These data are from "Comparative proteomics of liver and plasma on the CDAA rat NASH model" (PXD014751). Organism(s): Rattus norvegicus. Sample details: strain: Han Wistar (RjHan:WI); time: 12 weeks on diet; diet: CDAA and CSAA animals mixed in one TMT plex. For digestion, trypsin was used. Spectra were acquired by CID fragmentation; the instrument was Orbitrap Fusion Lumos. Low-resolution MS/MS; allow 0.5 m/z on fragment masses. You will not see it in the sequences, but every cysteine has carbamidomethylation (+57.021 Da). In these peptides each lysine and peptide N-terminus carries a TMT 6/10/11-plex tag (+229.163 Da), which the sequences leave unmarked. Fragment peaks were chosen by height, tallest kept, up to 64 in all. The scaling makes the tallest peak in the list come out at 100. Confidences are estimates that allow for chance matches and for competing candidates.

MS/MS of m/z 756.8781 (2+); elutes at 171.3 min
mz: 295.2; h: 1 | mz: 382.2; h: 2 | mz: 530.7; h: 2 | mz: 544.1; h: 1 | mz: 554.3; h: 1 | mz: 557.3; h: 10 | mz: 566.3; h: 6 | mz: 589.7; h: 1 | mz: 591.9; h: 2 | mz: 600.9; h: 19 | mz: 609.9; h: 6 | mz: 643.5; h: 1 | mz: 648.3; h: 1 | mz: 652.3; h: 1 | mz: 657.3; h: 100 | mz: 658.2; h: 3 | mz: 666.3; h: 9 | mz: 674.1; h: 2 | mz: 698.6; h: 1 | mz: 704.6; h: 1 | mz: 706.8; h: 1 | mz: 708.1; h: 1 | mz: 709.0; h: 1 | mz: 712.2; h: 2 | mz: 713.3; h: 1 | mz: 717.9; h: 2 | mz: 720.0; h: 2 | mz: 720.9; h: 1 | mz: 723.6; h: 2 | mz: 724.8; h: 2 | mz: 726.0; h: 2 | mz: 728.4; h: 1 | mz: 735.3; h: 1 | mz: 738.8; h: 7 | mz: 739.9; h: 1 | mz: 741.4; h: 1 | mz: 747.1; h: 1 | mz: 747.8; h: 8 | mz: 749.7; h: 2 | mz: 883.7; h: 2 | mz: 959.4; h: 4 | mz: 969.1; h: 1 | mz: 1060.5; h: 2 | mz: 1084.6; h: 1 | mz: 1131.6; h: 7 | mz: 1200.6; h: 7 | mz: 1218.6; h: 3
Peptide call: AQGPDGGFTASIY
Conf.: secure
Modified residues: only the fixed ones | Monoisotopic mass: 1511.7459 Da | Precursor mass error: -2.8 ppm | Share of listed intensity explained: 17% | Backbone bonds with an ion: 4 of 12 | Residues the ladder does not order: A1-F8, I12-Y13
What each peak is:
* 382.2 = y3
* 566.3 = b4-NH3
* 747.8 = prec-H2O 2+
* 959.4 = b8
* 1060.5 = b9
* 1131.6 = b10
* 1200.6 = b11-H2O
* 1218.6 = b11